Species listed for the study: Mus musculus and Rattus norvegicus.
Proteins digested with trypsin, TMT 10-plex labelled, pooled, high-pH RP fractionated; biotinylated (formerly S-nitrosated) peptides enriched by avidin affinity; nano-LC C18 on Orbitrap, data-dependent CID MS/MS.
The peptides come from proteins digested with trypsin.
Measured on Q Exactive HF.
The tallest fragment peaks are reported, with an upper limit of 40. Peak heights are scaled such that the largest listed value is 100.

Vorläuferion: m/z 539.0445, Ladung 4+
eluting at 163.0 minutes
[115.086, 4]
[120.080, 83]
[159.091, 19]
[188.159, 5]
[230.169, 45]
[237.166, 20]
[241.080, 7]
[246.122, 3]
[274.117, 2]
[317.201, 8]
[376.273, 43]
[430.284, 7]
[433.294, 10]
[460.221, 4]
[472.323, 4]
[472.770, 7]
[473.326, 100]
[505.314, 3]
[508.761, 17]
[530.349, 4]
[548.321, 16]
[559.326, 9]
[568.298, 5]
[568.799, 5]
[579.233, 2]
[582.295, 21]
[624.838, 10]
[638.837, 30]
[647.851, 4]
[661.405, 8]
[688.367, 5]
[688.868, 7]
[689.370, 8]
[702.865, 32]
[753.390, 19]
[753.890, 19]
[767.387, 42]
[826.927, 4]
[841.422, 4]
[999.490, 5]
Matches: {"(tmt)-SLEEGRDFIQEFPK(tmt)": "99%"}
Intensity explained: 72% | Measured neutral mass: 2152.149 Da | Order not shown by the fragments: G5-D7
Peaks accounted for: {"y2": 473.326, "immonium F": 120.080, "intact tag": 230.169, "y1": 376.273, "b11^2": 767.387, "b10^2": 702.865, "b9^2": 638.837, "b8^2": 582.295, "y2^2": 237.166, "b7^2": 508.761, "b3": 559.326, "b1": 317.201, "b2": 430.284, "b7-NH3": 999.490, "b4": 688.367}